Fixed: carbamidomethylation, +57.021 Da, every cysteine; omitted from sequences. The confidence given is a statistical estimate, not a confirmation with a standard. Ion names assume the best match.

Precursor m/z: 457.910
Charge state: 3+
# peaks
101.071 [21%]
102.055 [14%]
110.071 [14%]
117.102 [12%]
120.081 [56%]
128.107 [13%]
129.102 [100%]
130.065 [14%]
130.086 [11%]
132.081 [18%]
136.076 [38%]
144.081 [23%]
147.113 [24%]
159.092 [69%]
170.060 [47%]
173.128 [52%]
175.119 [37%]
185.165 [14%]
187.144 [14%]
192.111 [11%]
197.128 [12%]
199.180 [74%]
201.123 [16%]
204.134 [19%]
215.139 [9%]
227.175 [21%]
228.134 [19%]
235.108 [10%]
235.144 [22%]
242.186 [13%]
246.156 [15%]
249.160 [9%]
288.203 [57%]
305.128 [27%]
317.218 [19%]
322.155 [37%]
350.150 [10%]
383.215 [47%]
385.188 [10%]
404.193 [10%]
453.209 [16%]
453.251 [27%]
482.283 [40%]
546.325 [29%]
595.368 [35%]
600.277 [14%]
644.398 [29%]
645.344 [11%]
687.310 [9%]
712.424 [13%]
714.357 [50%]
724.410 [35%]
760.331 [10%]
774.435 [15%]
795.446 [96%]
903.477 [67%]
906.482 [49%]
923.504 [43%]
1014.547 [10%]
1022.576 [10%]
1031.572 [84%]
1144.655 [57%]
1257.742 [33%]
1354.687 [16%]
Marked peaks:
y1 175.119
y2 246.156
y3 383.215
y3²⁺ 192.111
y4 482.283
y5 595.368
y6 724.410
y7 795.446
y8 923.504
y9 1022.576
b2 350.150
y8-NH3 906.482
y8-H2O²⁺ 453.251
b6-NH3 760.331
a2 322.155
Imm-Q 101.071
Imm-E 102.055
Imm-H 110.071
Imm-Y 136.076
Imm-W 159.092
Sequence: WYVQAELVHAR
ID confidence: 99%
Other contenders: none in contention
Backbone bonds with an ion: 9 of 10; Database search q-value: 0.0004; Residues whose order the peaks leave open: W1-Y2

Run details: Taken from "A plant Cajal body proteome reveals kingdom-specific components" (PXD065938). The sample material stems from Nicotiana benthamiana. Recorded for this sample: material: leaf nuclear fractions and isolated Cajal bodies; extract: fluorescence-activated sorted nuclei and particles, crosslink reversed; method: label-free, Orbitrap Exploris 480, top20 HCD; pooled peak list. Protein cleavage by trypsin. The peak lists were processed by MaxQuant, which moves fragments of known charge to their 1+ m/z.